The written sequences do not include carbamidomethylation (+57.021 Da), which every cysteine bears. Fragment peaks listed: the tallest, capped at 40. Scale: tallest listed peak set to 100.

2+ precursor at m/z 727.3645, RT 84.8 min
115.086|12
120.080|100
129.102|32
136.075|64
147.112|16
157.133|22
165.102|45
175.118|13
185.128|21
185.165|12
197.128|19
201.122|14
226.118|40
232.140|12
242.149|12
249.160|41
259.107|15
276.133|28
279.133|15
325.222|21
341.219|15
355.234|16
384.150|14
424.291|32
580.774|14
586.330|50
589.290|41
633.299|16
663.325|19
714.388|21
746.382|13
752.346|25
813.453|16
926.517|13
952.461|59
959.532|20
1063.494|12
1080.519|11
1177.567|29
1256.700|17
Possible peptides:
#1 YLPQSIAEEFEK | secure, 99%
Modified residues: none | Molecular formula: C67H100N14O22 | Theoretical neutral mass: 1452.7137 Da | Explained intensity: 54% | Cleavages seen: 6 of 11 | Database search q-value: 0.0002 | Observed mass: 1452.714 Da
Explained peaks: immonium F at 120.080; immonium Y at 136.075; y8 at 952.461; a2 at 249.160; b5 at 589.290; int. PQ at 226.118; y1-H2O at 129.102; y10 at 1177.567; y6 at 752.346; int. IA-CO at 157.133; int. IA at 185.128; y1 at 147.112; y10-NH3^2+ at 580.774; int. SI at 201.122; y9-NH3 at 1063.494; y9 at 1080.519

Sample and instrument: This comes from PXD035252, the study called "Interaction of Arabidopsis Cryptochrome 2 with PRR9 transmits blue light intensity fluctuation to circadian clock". The biological source of the sample is Arabidopsis thaliana. Sample details: genotype: PRR9:PRR9-GFP transgenic; material: seedlings; treatment: blue light 40 µmol m-2 s-1; time: 5 h blue light from ZT0 (ZT5); medium: MS medium with 3% sucrose; extract: GFP-Trap immunoprecipitation of PRR9-GFP, on-bead trypsin digest. Enzymatic digestion was performed using trypsin. Fragmentation: HCD; instrument: Orbitrap Fusion Lumos.